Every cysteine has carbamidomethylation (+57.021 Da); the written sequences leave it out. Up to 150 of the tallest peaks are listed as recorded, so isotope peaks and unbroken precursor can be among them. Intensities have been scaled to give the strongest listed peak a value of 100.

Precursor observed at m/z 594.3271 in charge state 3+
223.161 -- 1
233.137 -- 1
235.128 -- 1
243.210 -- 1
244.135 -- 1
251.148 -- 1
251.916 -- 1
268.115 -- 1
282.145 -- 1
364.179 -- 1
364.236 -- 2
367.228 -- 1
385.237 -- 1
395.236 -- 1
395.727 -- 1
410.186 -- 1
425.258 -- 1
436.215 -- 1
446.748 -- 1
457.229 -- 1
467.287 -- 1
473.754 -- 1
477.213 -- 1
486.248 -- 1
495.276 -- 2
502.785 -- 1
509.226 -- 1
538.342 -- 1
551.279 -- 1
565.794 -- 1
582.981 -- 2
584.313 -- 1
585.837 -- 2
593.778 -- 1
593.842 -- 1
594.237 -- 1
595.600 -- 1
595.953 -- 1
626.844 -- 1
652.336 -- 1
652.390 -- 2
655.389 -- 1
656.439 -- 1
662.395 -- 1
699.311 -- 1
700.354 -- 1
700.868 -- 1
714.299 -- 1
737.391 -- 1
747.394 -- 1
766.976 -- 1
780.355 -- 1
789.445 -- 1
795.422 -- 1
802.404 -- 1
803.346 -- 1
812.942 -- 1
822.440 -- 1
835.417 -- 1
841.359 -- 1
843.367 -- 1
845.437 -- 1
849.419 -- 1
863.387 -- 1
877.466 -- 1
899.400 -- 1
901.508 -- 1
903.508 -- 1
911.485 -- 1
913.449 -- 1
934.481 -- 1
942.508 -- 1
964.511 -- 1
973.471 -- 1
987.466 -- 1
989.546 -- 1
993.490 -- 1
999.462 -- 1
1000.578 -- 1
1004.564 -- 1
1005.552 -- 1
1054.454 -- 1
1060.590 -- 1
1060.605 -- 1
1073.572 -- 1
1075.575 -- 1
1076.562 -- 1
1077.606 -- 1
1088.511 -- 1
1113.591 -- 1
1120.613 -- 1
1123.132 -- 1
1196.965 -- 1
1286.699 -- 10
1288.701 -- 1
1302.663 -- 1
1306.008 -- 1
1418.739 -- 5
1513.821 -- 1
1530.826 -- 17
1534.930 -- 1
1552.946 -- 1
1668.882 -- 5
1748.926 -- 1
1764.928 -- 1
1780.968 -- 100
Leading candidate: LHLMPEGK[hydroxyisobutyryl]HNLHLR (tentative, 40%)
Precursor neutral mass: 1779.959 Da
Assigned peaks: precursor 1780.968, y12 1530.826, y10 1286.699, y5 652.390, b3 364.236, b4 495.276, y8 1060.605, y4 538.342, y6 789.445, b12^2 747.394, b13-NH3^2 795.422, y3 425.258, b2 251.148, b2-H2O 233.137

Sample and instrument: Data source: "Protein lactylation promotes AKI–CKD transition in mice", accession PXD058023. Sample organism: Mus musculus. Sample conditions: material: kidney. Proteins were subjected to digestion with trypsin. Run on timsTOF Pro. Fragment peaks have been charge-reduced to 1+ wherever their charge could be determined.